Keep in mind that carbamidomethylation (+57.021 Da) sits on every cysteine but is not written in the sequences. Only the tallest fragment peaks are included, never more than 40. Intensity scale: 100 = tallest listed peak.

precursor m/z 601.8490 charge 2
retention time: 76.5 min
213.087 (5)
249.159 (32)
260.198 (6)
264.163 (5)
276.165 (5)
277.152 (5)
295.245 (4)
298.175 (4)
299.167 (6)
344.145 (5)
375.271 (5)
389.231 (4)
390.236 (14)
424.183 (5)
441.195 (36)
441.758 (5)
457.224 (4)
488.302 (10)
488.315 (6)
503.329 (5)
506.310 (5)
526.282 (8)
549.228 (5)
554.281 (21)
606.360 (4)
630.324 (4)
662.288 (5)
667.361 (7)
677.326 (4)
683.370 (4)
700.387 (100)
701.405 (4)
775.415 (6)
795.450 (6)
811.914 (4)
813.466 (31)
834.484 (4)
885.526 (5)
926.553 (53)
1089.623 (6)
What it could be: {"IYLIPDIDLK": "99%"}
Modified residues: none
Molecular formula: C58H95N11O16
Error: -10.3 ppm
Matched intensity: 74%
Backbone bonds with an ion: 6 of 9
What each peak is: y6 (700.387), y8 (926.553), int PDID (441.195), a2 (249.159), y7 (813.466), int PDIDL (554.281), b3 (390.236), y4 (488.302), y2 (260.198), y9 (1089.623), y7-H2O (795.450), int PD (213.087), b2 (277.152), b4 (503.329), int DID (344.145), y6-NH3 (683.370)

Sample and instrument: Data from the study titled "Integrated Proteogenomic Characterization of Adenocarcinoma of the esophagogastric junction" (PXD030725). Species sampled: Homo sapiens. Sample conditions: material: esophagogastric junction tissue. The peptides come from proteins digested with trypsin. The mass spectrometer was autoflex.